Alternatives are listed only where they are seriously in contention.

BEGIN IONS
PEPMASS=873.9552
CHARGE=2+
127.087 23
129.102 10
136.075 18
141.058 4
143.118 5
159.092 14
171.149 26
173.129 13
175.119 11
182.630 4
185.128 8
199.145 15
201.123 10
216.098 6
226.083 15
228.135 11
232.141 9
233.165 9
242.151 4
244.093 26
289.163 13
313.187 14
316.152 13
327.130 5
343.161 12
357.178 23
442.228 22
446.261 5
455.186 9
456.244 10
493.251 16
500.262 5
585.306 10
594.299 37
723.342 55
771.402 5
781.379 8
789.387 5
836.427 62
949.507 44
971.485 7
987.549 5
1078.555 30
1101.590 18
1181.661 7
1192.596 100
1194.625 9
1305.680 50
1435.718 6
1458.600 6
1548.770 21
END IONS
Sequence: VVNELNELLETGFGGR
Probability: 99%
Modifications: none
Chemical formula: C76H123N21O26
Mass error: +0.6 ppm
Explained intensity: 73%
Backbone bonds with an ion: 13 of 15
Assigned peaks: 1192.596 y11, 836.427 y8, 723.342 y7, 1305.680 y12, 949.507 y9, 594.299 y6, 1078.555 y10, 171.149 a2, 244.093 int NE, 357.178 int NEL, 442.228 b4, 1548.770 y14, 493.251 y5, 199.145 b2, 226.083 int NE-H2O, 313.187 b3, 289.163 y3, 343.161 int VNE, 175.119 y1, 228.135 int LN, 456.244 int VNEL, 232.141 y2, 781.379 b7-NH3, 216.098 int NE-CO

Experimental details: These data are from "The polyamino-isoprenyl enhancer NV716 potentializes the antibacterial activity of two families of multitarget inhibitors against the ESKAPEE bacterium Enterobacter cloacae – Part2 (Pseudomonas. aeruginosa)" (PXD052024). The sample was prepared from Pseudomonas aeruginosa BWHPSA046. The sample: strain: PAO1; material: total cell lysate; extract: streptavidin enrichment of desthiobiotin-clicked proteins. Protein digestion was performed with trypsin. The peptides were measured on Q Exactive Plus. The peak lists were processed by MaxQuant, which moves fragments of known charge to their 1+ m/z.